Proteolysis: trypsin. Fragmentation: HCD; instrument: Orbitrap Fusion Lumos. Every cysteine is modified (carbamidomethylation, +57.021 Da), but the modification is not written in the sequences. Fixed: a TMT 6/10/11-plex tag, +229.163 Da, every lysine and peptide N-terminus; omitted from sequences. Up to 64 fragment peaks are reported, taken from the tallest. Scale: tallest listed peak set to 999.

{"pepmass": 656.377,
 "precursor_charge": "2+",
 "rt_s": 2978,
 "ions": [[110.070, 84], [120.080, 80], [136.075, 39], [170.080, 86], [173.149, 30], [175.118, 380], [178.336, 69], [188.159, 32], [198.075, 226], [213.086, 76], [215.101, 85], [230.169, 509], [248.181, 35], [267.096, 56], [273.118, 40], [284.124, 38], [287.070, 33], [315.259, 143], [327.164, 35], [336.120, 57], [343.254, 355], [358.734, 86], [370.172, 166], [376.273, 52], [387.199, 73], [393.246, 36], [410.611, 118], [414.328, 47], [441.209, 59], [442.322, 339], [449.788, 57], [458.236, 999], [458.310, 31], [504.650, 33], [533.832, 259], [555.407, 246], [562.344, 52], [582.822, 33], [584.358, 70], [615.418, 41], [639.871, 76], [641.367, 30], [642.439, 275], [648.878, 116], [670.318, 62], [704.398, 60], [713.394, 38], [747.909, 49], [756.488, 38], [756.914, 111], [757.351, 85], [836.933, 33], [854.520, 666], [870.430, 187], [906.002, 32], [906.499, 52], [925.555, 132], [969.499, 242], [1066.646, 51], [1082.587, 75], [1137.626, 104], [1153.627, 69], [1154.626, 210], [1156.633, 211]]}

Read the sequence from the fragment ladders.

The precursor ion at m/z 656.377 carries charge 2+, so its neutral mass is 1310.739 Da.

y ladder from the C-terminus, baseline water + proton = 19.018:
y1 175.118: +156.100 = R
y3 387.199: +212.081 = a mass that would fit D + P
y4 458.236: +71.037 = A
y6 670.318: +212.082 = a mass that would fit D + P
y7 757.351: +87.033 = S
y8 870.430: +113.079 = L/I
y9 969.499: +99.069 = V
Gap from the last y ion to MH+: 342.25 = L/I with the terminal +229.16

For the b series, read from the N-terminus and start from a proton (1.007):
b1 343.254: +342.247 = L/I with the terminal +229.16
b2 442.322: +99.068 = V
b3 555.407: +113.085 = L/I
b4 642.439: +87.032 = S
b6 854.520: +212.081 = a mass that would fit D + P
b7 925.555: +71.035 = A
b9 1137.626: +212.071 = a mass that would fit D + P
Taking water and the last b ion from MH+ leaves 156.11 = R

Result: LVLS<gap 212.081>A<gap 212.071>R, incomplete where a mass is shown. Read L as L or I.

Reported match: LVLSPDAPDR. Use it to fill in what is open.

PD weighs 212.080, for the gap of 212.081.
PD weighs 212.080, for the gap of 212.071.
Its calculated mass is 1310.740 Da, and the precursor gives 1310.739.

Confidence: 99%
Peak assignments:
m/z 175.118: y1
m/z 213.086: internal PD
m/z 230.169: cleaved tag
m/z 273.118: y2-NH3
m/z 284.124: internal PDA
m/z 315.259: a1
m/z 343.254: b1
m/z 370.172: y3-NH3
m/z 387.199: y3
m/z 414.328: a2
m/z 441.209: y4-NH3
m/z 442.322: b2
m/z 458.236: y4
m/z 555.407: b3
m/z 642.439: b4
m/z 670.318: y6
m/z 757.351: y7
m/z 854.520: b6
m/z 870.430: y8
m/z 925.555: b7
m/z 969.499: y9
m/z 1137.626: b9